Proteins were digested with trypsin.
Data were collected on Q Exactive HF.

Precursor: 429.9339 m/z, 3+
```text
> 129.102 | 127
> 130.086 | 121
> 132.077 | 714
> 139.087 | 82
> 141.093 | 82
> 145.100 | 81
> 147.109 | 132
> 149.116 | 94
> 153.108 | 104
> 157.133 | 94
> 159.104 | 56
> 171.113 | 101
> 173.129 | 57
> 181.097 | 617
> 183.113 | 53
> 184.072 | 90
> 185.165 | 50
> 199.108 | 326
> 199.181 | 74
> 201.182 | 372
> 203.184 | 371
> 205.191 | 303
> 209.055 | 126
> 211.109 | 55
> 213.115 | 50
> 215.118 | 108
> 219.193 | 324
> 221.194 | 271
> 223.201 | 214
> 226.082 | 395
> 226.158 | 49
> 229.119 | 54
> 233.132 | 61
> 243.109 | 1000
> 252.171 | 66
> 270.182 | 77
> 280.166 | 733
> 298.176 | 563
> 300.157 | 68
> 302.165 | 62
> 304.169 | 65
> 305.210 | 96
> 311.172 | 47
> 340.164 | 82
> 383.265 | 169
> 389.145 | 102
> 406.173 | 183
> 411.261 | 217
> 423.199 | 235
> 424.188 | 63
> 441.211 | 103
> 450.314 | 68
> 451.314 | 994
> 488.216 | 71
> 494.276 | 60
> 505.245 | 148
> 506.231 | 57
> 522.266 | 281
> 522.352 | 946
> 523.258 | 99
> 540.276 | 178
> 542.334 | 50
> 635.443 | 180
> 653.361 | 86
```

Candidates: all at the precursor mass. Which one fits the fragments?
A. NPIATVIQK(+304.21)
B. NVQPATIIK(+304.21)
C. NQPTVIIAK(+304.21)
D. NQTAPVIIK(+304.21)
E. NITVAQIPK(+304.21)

C (NQPTVIIAK(+304.21)).

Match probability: 0.99
Explained peaks:
* 451.31 = y1
* 522.35 = y2
* 635.44 = y3
* 243.11 = b2
* 340.16 = b3
* 441.21 = b4
* 540.28 = b5
* 653.36 = b6
* 226.08 = b2-NH3
* 423.20 = b4-H2O
* 424.19 = b4-NH3
* 522.27 = b5-H2O
* 523.26 = b5-NH3
* 280.17 = internal PTV-H2O
* 298.18 = internal PTV
* 411.26 = internal PTVI
* 305.21 = cleaved tag